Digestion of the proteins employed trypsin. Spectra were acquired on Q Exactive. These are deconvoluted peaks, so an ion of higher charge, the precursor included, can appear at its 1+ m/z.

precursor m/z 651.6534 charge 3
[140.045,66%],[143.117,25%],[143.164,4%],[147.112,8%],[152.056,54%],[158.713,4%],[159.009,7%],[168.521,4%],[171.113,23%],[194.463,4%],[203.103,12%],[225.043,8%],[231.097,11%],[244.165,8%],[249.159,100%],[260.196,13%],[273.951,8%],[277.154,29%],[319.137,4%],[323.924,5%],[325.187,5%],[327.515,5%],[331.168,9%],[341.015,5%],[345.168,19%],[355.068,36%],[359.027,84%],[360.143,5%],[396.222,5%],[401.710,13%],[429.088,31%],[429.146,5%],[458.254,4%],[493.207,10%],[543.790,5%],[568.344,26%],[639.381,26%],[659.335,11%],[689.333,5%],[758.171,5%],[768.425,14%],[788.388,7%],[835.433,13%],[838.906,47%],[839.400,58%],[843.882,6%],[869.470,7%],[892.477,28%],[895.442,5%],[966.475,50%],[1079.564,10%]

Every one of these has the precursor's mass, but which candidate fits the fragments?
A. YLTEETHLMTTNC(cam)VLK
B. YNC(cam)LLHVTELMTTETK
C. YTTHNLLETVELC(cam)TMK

Final answer: A, YLTEETHLMTTNC(cam)VLK. In terms of matched b and y ions, the counts are 9 for A, 2 for B and 2 for C.

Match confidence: 0.99
Fragment assignments: 147.112: y1 | 249.159: a2 | 260.196: y2 | 277.154: b2 | 659.335: y11^2 | 835.433: y7 | 838.906: y14^2 | 839.400: y14^2 13C | 895.442: y15^2 | 966.475: y8 | 1079.564: y9